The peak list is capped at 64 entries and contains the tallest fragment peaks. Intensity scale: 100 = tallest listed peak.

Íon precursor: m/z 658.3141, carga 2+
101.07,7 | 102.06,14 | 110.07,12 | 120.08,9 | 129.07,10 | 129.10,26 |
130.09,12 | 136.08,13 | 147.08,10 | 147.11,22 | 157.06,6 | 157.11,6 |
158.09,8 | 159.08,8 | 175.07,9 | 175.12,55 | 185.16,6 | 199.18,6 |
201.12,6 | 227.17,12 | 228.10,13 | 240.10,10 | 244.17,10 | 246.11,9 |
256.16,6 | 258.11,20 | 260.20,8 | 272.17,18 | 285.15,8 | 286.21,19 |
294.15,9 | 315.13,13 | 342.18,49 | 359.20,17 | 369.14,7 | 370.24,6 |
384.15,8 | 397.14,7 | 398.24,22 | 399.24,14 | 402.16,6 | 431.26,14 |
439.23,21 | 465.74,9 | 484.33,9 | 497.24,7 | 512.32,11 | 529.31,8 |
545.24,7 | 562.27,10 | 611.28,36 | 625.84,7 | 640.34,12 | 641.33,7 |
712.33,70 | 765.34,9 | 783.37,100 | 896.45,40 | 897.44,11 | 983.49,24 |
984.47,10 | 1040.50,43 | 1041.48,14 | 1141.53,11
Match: SSTGSLATGDYTR (99%)
PTMs: none; Chemical formula: C53H86N16O23; Monoisotopic mass: 1314.6052 Da; Error: +6.4 ppm; Explained intensity: 50%; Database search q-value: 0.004; Protein match: Uridine 5'-monophosphate synthase (UMPS, P11172); Taxon: Homo sapiens
Ion assignments:
136.08,imm Y
147.08,a2
157.06,b2-H2O
157.11,y1-H2O
158.09,y1-NH3
159.08,internal-TG
175.07,b2
175.12,y1
201.12,internal-SL
228.10,internal-STG-H2O
246.11,internal-STG
258.11,b3-H2O
315.13,b4-H2O
402.16,b5-H2O
439.23,y3
611.28,y5
712.33,y6
783.37,y7
896.45,y8
983.49,y9
1040.50,y10

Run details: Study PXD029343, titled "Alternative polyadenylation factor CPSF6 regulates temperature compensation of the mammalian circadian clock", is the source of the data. Species of origin: Homo sapiens. Experimental condition: strain: U-2 OS; material: cells. Proteins were cut into peptides with trypsin. Instrument: Q Exactive HF, HCD.